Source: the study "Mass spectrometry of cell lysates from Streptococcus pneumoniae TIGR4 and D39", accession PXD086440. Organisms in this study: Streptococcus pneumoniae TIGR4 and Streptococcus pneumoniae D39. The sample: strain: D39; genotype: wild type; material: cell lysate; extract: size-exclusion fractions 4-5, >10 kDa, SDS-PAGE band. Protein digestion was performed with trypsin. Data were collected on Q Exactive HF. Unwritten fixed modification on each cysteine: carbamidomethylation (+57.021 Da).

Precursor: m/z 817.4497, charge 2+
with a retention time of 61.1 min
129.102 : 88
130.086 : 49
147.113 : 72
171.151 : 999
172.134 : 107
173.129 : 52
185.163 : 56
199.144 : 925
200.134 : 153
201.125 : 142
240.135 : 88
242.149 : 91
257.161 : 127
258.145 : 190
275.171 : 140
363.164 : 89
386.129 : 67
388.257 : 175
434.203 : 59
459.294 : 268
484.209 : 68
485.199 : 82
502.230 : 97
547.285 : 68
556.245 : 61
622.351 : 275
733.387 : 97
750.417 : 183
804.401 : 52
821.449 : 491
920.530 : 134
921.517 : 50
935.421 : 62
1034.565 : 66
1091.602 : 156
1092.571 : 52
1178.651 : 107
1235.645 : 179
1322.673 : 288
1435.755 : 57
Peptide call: VVISGSGNVAQYALQK, 99%
Modified residues: none | Precursor error: +0.8 ppm | Cleavages seen: 13 of 15 | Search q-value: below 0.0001 | Organism: Streptococcus pneumoniae | Measured neutral mass: 1632.885 Da | Residues whose order the peaks leave open: G5-S6
Fragment assignments: a2 = 171.151 | b2 = 199.144 | y7 = 821.449 | y13 = 1322.673 | y5 = 622.351 | y4 = 459.294 | y2-NH3 = 258.145 | y6 = 750.417 | y12 = 1235.645 | y3 = 388.257 | y10 = 1091.602 | int. IS = 201.125 | y2 = 275.171 | y8 = 920.530 | y2-H2O = 257.161 | y6-NH3 = 733.387 | int. LQ = 242.149 | int. AQY = 363.164 | y1-H2O = 129.102 | y1 = 147.113 | y9 = 1034.565 | int. AQYA = 434.203 | y14 = 1435.755 | int. IS-CO = 173.129 | y1-NH3 = 130.086